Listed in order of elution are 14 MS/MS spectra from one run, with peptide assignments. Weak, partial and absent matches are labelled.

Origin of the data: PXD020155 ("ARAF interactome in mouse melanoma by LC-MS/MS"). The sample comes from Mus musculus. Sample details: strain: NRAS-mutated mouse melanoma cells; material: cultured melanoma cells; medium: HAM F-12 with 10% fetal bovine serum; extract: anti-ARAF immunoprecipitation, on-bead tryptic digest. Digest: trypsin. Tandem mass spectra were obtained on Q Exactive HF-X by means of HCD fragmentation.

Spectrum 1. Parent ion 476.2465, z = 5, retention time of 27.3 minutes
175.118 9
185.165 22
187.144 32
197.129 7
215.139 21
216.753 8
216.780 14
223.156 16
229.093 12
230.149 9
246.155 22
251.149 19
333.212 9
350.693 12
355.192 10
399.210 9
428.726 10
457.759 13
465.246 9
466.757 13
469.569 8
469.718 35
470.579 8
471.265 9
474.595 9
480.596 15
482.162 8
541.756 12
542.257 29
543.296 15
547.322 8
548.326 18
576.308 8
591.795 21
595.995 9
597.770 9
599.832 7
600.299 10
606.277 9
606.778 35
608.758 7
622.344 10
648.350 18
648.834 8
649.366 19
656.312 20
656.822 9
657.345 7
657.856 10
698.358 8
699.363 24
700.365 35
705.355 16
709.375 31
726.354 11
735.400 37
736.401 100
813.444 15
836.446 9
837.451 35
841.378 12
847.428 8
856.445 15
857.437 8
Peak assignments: y8 2+ at 469.718 | b12 3+ at 480.596 | b4 at 482.162 | y12-H2O 2+ at 709.375 | y6 at 726.354 | y7 at 841.378
Candidate: DDNHIPHLKQKLPDGQHQEK (confidence 60%); alternatively something else (confidence 40%)
Neutral mass: 2376.196 Da

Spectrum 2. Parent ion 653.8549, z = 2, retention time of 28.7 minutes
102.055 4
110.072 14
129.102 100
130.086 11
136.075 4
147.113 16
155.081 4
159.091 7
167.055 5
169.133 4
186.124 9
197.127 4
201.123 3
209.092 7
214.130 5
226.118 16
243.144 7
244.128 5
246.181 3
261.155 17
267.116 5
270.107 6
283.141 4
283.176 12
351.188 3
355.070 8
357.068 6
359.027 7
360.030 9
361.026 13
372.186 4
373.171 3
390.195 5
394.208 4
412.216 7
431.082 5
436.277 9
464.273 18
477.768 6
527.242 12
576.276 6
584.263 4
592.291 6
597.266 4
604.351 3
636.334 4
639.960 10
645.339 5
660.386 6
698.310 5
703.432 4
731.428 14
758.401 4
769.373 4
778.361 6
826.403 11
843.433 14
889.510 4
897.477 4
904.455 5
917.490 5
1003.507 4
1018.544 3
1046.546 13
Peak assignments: imm. E at 102.055 | imm. H at 110.072 | y1-H2O at 129.102 | y1-NH3 at 130.086 | y1 at 147.113 | imm. W at 159.091 | b2 at 214.130 | y2-H2O at 243.144 | y2-NH3 at 244.128 | y2 at 261.155 | b3 at 351.188 | y3-H2O at 372.186 | y3-NH3 at 373.171 | y3 at 390.195 | a4 at 436.277 | b4 at 464.273 | y4 at 576.276 | precursor-NH3 2+ at 645.339 | b6 at 660.386 | a7 at 703.432 | b7 at 731.428 | y7-NH3 at 826.403 | y7 at 843.433 | b9 at 1046.546
Candidate: GRHIPVAWENK (confidence 99%)
Intensity explained: 56%; Neutral mass: 1305.695 Da

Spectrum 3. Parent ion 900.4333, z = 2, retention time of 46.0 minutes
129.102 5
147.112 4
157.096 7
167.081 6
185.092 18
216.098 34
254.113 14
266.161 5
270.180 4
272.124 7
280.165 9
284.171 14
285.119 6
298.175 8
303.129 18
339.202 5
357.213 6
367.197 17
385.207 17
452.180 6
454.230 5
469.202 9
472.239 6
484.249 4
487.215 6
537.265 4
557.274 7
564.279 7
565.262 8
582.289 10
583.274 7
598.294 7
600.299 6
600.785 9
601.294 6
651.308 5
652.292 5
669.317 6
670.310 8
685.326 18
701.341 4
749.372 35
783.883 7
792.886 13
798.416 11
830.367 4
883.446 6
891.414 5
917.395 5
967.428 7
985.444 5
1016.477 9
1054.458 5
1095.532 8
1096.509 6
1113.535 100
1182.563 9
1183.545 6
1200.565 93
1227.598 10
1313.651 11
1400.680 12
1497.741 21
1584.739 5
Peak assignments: y1-H2O at 129.102 | y1 at 147.112 | internal-SP-CO at 157.096 | internal-SP-H2O at 167.081 | internal-SP at 185.092 | b2 at 216.098 | internal-SPS-H2O at 254.113 | y2-H2O at 266.161 | internal-SPS at 272.124 | internal-PSI-H2O at 280.165 | y2 at 284.171 | b3-H2O at 285.119 | internal-PSI at 298.175 | b3 at 303.129 | internal-SPSI at 385.207 | b5-H2O at 469.202 | y4 at 484.249 | b5 at 487.215 | y10 2+ at 557.274 | b6-H2O at 582.289 | b6-NH3 at 583.274 | y5 at 598.294 | b6 at 600.299 | y11 2+ at 600.785 | b7-H2O at 669.317 | y6 at 685.326 | y14 2+ at 749.372 | y15-H2O 2+ at 783.883 | y15 2+ at 792.886 | y7 at 798.416 | y9 at 1016.477 | y10-H2O at 1095.532 | y10-NH3 at 1096.509 | y10 at 1113.535 | y11-H2O at 1182.563 | y11-NH3 at 1183.545 | y11 at 1200.565 | y12 at 1313.651 | y13 at 1400.680 | y14 at 1497.741
Candidate: TNSPSISPSMLSNAEHK (confidence 99%)
Intensity explained: 80%; Neutral mass: 1798.852 Da

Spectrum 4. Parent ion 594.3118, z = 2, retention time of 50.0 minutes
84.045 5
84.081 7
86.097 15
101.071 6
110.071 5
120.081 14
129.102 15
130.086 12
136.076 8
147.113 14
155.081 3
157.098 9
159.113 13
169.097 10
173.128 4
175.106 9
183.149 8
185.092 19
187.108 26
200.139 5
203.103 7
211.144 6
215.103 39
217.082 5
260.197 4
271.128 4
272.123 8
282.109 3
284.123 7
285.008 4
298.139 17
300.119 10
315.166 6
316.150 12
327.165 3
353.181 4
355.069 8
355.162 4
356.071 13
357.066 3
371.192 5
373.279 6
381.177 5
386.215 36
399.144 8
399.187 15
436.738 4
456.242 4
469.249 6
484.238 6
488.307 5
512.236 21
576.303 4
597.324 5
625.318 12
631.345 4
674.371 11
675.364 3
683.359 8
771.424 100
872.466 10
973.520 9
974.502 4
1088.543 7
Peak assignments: imm. E-H2O at 84.045 | imm. K-NH3 at 84.081 | imm. L/I at 86.097 | y1-H2O at 129.102 | y1-NH3 at 130.086 | y1 at 147.113 | internal-PG at 155.081 | internal-TT-CO at 175.106 | internal-TT-H2O at 185.092 | a2 at 187.108 | internal-TT at 203.103 | b2 at 215.103 | internal-DT at 217.082 | y2 at 260.197 | internal-PGE at 284.123 | b3-H2O at 298.139 | b3 at 316.150 | y3 at 373.279 | y7 2+ at 386.215 | b4-H2O at 399.187 | y8 2+ at 436.738 | y4 at 488.307 | internal-PGEDL at 512.236 | internal-PGEDLI at 625.318 | y6 at 674.371 | y7 at 771.424 | y8 at 872.466 | y9 at 973.520 | y10 at 1088.543
Candidate: VDTTPGEDLIK (confidence 99%)
Intensity explained: 67%; Neutral mass: 1186.609 Da

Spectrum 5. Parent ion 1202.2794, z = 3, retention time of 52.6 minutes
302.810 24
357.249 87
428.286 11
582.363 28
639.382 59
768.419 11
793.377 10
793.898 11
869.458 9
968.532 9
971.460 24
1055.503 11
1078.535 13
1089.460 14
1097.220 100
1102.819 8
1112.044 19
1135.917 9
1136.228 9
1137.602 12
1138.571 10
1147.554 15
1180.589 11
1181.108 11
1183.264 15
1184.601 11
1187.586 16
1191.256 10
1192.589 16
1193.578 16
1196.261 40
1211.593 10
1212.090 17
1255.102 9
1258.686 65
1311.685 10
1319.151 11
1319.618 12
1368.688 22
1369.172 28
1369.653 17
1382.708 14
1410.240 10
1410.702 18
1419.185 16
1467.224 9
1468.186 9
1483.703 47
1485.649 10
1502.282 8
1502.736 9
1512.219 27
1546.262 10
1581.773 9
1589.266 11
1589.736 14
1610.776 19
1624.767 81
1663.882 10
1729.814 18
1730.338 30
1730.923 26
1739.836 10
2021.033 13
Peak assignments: y3 at 357.249 | y4 at 428.286 | y6 at 582.363 | y7 at 639.382 | y8 at 768.419 | b16 2+ at 793.377 | y9 at 869.458 | y10 at 968.532 | b20 2+ at 971.460 | b22 2+ at 1055.503 | b12 at 1089.460 | y34 3+ at 1097.220 | b23 2+ at 1112.044 | b24-H2O 2+ at 1138.571 | b24 2+ at 1147.554 | precursor-H2O 3+ at 1196.261 | b25 2+ at 1211.593 | b25 2+ 13C at 1212.090 | b26 2+ at 1255.102 | y25 2+ at 1258.686 | y13 at 1311.685 | b27 2+ at 1319.151 | b28 2+ at 1368.688 | y14 at 1382.708 | y28 2+ at 1410.240 | b29-NH3 2+ at 1410.702 | b29 2+ at 1419.185 | b30 2+ at 1483.703 | b31 2+ at 1512.219 | b33 2+ at 1589.266 | b34 2+ at 1624.767 | y17 at 1663.882 | b36 2+ at 1729.814
Candidate: SLDGAAAAESTDRSPRPTSAPAIAQSQVTEGPGAPIK (confidence 90%)
Intensity explained: 67%; Neutral mass: 3603.816 Da

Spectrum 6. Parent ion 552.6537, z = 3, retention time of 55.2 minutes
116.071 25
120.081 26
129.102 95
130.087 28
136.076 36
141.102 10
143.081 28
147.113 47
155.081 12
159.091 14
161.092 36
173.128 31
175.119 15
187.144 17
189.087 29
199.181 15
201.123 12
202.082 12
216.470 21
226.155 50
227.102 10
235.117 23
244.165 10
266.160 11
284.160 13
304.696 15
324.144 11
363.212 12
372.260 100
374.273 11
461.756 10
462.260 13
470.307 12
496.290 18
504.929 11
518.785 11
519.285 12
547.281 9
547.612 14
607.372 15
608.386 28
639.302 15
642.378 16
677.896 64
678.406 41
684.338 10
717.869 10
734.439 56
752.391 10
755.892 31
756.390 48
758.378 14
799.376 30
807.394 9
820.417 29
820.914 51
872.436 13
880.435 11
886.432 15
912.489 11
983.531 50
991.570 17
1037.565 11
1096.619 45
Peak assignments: y1-H2O at 129.102 | y1-NH3 at 130.087 | y1 at 147.113 | imm. W at 159.091 | a2 at 161.092 | b2 at 189.087 | b3-H2O at 284.160 | y3 at 372.260 | y10 2+ at 642.378 | y11 2+ at 677.896 | y12 2+ at 734.439
Candidate: STIALRLWVEDPKK (confidence 90%)
Intensity explained: 32%; Neutral mass: 1654.939 Da

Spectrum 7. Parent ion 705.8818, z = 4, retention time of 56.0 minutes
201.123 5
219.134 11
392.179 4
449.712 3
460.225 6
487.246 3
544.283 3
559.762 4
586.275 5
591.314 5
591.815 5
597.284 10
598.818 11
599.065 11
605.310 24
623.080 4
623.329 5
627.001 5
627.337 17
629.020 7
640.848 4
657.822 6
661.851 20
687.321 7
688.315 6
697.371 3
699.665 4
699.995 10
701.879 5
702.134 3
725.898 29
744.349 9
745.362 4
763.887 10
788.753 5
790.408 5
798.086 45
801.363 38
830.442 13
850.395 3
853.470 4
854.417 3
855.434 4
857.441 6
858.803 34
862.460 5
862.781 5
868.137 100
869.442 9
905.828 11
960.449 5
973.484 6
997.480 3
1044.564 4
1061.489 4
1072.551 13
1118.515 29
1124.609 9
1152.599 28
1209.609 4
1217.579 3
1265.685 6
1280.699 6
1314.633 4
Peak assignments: y2-H2O at 201.123 | y2 at 219.134 | b9 2+ at 487.246 | b5 at 544.283 | b11 2+ at 605.310 | b6-H2O at 623.329 | b12 2+ at 661.851 | b13 2+ at 725.898 | b22 3+ at 798.086 | b23 3+ at 830.442 | b24 3+ at 868.137 | b25 3+ at 905.828 | b9 at 973.484 | a10 at 1044.564 | b10 at 1072.551 | b21-NH3 2+ at 1152.599 | b11 at 1209.609 | y23-NH3 2+ at 1265.685
Candidate: SVSRNPFANVHLKPTVTNDRSAPLLS (confidence 90%)
Intensity explained: 48%; Neutral mass: 2819.498 Da

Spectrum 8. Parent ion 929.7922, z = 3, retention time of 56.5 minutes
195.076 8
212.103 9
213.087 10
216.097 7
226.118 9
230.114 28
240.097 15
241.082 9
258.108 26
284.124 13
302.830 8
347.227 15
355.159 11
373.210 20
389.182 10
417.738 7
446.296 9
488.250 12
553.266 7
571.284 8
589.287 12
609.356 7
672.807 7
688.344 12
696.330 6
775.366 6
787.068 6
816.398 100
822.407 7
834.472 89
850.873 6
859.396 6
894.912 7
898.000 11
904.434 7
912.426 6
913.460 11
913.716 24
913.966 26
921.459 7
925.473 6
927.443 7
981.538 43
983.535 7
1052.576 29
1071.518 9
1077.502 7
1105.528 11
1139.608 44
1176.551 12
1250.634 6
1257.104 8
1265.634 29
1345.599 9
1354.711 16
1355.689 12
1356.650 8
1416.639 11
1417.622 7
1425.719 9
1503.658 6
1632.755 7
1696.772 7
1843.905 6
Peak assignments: internal-SQ at 216.097 | internal-PQ at 226.118 | a2 at 230.114 | b2-H2O at 240.097 | b2-NH3 at 241.082 | b2 at 258.108 | internal-EPG at 284.124 | y3 at 347.227 | b3 at 355.159 | internal-PQY at 389.182 | y7 2+ at 417.738 | y4 at 446.296 | internal-PQYV at 488.250 | y5 at 609.356 | b14-H2O 2+ at 672.807 | y7 at 834.472 | b18-H2O 2+ at 859.396 | b19-H2O 2+ at 894.912 | y18-NH3 2+ at 913.460 | b9-H2O at 927.443 | y8 at 981.538 | y9 at 1052.576 | y10 at 1139.608 | y11-NH3 at 1250.634 | y25-NH3 2+ at 1257.104 | y25 2+ at 1265.634 | b14-NH3 at 1345.599 | y12 at 1354.711 | b15-NH3 at 1416.639 | y13 at 1425.719 | b16-NH3 at 1503.658
Candidate: QEPGEAPHVSTTGAASQSAFPQYVTVK (confidence 90%)
Intensity explained: 56%; Neutral mass: 2786.355 Da

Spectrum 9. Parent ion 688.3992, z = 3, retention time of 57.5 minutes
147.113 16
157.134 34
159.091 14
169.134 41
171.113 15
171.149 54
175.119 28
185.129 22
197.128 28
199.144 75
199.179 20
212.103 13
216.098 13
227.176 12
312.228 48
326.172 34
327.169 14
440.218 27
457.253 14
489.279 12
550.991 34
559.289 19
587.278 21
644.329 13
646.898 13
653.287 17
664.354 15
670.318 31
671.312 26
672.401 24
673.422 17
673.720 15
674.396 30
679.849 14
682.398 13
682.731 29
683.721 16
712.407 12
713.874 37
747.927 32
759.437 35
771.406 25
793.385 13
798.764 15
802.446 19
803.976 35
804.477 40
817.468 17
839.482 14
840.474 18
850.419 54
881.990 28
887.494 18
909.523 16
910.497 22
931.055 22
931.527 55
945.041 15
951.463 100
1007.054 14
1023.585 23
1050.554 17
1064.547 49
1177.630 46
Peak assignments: a2 at 157.134 | y1 at 175.119 | b2 at 185.129 | y4-NH3 at 440.218 | y4 at 457.253 | b12 2+ at 646.898 | precursor-H2O 3+ at 682.398 | precursor-NH3 3+ at 682.731 | y13 2+ at 712.407 | y14 2+ at 747.927 | y7 at 771.406 | b15 2+ at 803.976 | b15 2+ 13C at 804.477 | y15-NH3 2+ at 817.468 | b8 at 839.482 | y16-NH3 2+ at 881.990 | b17 2+ at 909.523 | y8-NH3 at 910.497 | y17-NH3 2+ at 931.527 | b18 2+ at 945.041 | b10 at 1023.585
Candidate: AIVERAAQLAIRVTNPNAR (confidence 99%)
Intensity explained: 31%; Neutral mass: 2062.176 Da
Probable second peptide in the scan: VVLLTGETSTDLK (2+, m/z 688.39): y1 at 147.113 | b2 at 199.144 | b3 at 312.228 | y6 at 664.354 | y8 at 850.419 | y9 at 951.463 | y10 at 1064.547 | y11 at 1177.630

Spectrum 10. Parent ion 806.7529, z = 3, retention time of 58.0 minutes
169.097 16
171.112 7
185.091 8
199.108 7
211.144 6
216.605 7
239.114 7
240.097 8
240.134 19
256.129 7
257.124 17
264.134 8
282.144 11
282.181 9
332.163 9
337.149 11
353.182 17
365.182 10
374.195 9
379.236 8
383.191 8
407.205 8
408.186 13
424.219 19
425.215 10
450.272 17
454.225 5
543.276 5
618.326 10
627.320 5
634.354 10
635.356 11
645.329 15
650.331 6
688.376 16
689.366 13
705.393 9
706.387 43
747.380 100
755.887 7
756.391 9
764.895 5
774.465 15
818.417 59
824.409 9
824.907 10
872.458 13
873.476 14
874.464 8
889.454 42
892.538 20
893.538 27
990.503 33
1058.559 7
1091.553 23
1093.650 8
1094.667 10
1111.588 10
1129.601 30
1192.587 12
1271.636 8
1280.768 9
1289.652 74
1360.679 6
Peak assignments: internal-PA at 169.097 | internal-PT-CO at 171.112 | internal-PS at 185.091 | internal-PT at 199.108 | internal-PL at 211.144 | b2-H2O at 239.114 | b2-NH3 at 240.097 | internal-PAA at 240.134 | internal-APS at 256.129 | b2 at 257.124 | internal-PSP-H2O at 264.134 | internal-PSP at 282.144 | internal-APL at 282.181 | b3-NH3 at 337.149 | internal-APSP at 353.182 | y7 2+ at 374.195 | internal-PAPL at 379.236 | b4-H2O at 407.205 | b4-NH3 at 408.186 | internal-PSPAA at 424.219 | b4 at 425.215 | internal-PAPLA at 450.272 | internal-PTTTAA at 543.276 | b6-NH3 at 618.326 | b6 at 635.356 | y13 2+ at 645.329 | y6 at 650.331 | b7-H2O at 688.376 | b7-NH3 at 689.366 | b7 at 706.387 | y7 at 747.380 | y16-H2O 2+ at 755.887 | y16-H2O 2+ 13C at 756.391 | y16 2+ at 764.895 | y8 at 818.417 | b9-H2O at 872.458 | y9 at 889.454 | y10 at 990.503 | b11 at 1058.559 | y11 at 1091.553 | b12-H2O at 1111.588 | b12 at 1129.601 | y12 at 1192.587 | y13-H2O at 1271.636 | y13 at 1289.652 | y14 at 1360.679
Candidate: QQPAPLAPSPAAPTTTAAPTTMAAR (confidence 99%)
Intensity explained: 80%; Neutral mass: 2417.237 Da

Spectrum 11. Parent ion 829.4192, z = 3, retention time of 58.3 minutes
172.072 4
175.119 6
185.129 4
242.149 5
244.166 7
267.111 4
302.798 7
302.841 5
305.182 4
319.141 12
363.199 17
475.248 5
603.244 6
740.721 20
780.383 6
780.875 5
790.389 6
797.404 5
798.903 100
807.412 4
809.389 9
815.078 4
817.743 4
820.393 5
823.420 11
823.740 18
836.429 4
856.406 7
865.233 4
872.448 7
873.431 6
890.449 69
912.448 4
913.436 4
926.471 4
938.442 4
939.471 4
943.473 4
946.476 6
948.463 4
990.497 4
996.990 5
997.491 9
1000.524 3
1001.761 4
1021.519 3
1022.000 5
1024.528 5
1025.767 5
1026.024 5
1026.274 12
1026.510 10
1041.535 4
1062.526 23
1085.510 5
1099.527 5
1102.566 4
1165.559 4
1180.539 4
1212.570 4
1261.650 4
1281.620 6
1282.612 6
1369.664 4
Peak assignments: y1 at 175.119 | internal-LA at 185.129 | b2 at 267.111 | y3 at 363.199 | y20 3+ at 740.721 | y14-NH3 2+ at 790.389 | y14 2+ at 798.903 | y7-H2O at 807.412 | precursor-H2O 3+ at 823.420 | precursor-NH3 3+ at 823.740 | y15 2+ at 856.406 | b8-H2O at 872.448 | b8-NH3 at 873.431 | b8 at 890.449 | y8 at 912.448 | b17-H2O 2+ at 939.471 | b17 2+ at 948.463 | y18 2+ at 996.990 | y18 2+ 13C at 997.491 | b19 2+ at 1062.526 | y11 at 1212.570
Candidate: HEARPLADLRDNSVSSFLDSTR (confidence 90%)
Intensity explained: 60%; Neutral mass: 2485.236 Da

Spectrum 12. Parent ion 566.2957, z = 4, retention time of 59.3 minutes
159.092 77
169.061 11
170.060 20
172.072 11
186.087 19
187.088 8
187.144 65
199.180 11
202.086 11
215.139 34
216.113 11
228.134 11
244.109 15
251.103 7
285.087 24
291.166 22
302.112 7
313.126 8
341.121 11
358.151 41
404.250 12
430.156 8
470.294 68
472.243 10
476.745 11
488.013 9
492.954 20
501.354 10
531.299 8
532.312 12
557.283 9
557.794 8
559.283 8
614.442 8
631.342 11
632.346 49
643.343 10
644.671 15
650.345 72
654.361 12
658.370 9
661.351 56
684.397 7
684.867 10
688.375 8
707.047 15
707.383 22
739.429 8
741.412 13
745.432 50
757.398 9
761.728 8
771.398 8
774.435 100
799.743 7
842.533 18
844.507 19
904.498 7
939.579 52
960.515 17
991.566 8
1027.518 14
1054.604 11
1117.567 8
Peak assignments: imm. W at 159.092 | b2 at 302.112 | y6 at 632.346 | y18 3+ at 654.361 | y7 at 745.432 | y8 at 844.507 | y9 at 991.566
Candidate: WDPARLNESTTFVLGSRANK (confidence 90%)
Intensity explained: 17%; Neutral mass: 2261.154 Da
Probable second peptide in the scan: TLINAEDPPMIVVRK (3+, m/z 565.99): b2 at 215.139 | y4 at 501.354 | y7 at 842.533 | y8 at 939.579 | y9 at 1054.604

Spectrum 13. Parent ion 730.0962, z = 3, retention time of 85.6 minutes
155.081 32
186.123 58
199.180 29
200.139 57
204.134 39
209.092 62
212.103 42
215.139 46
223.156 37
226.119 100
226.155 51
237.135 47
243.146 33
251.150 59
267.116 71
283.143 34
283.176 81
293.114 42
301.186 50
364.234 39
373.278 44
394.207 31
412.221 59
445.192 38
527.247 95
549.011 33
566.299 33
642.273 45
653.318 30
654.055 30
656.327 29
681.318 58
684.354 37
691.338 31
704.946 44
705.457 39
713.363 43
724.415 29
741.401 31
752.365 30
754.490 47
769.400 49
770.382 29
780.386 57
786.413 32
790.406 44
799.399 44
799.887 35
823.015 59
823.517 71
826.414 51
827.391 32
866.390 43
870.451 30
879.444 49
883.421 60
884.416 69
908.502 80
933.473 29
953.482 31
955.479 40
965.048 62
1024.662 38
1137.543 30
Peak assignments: y3 at 373.278 | b4 at 445.192 | y18 3+ at 654.055 | b6 at 681.318 | y13 2+ at 704.946 | precursor-NH3 3+ at 724.415 | y14 2+ at 754.490 | b7 at 780.386 | y15 2+ at 823.015 | y15 2+ 13C at 823.517 | b8 at 879.444 | b17 2+ at 908.502 | b18 2+ at 965.048 | y9 at 1024.662
Candidate: LDDTVHVVIATPGRILDLIK (confidence 90%)
Intensity explained: 24%; Neutral mass: 2187.267 Da

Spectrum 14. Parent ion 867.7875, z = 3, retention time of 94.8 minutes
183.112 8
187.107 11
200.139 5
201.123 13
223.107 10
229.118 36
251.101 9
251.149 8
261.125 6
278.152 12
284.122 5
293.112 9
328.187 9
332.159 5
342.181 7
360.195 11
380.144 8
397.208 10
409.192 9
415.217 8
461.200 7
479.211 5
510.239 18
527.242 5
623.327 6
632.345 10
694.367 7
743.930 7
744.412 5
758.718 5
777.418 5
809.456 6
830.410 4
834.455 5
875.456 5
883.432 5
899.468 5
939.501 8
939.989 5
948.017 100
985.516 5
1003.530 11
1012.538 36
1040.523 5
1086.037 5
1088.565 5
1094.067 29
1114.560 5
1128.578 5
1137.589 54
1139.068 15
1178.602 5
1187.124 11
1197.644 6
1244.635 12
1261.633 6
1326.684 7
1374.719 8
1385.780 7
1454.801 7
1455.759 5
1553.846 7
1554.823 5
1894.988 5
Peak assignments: internal-VS at 187.107 | a2 at 201.123 | internal-SY-CO at 223.107 | b2 at 229.118 | internal-SY at 251.101 | y2-NH3 at 261.125 | y2 at 278.152 | internal-YE at 293.112 | b3 at 328.187 | internal-PMI at 342.181 | internal-SYE at 380.144 | b4-H2O at 397.208 | y3 at 409.192 | b4 at 415.217 | internal-VSYE at 479.211 | y4 at 510.239 | y5 at 623.327 | y6 at 694.367 | y13 2+ at 777.418 | y16-NH3 2+ at 939.501 | y16 2+ at 948.017 | y17-H2O 2+ at 1003.530 | y17 2+ at 1012.538 | b19-NH3 2+ at 1088.565 | y18 2+ at 1094.067 | y19-H2O 2+ at 1128.578 | y19 2+ at 1137.589 | y20-NH3 2+ at 1178.602 | y20 2+ at 1187.124 | y10 at 1197.644 | y21 2+ at 1244.635 | y11 at 1326.684 | y12 at 1454.801 | y13 at 1553.846
Candidate: LDVSYEPMIVKEARYIAITMMK (confidence 99%)
Intensity explained: 73%; Neutral mass: 2600.341 Da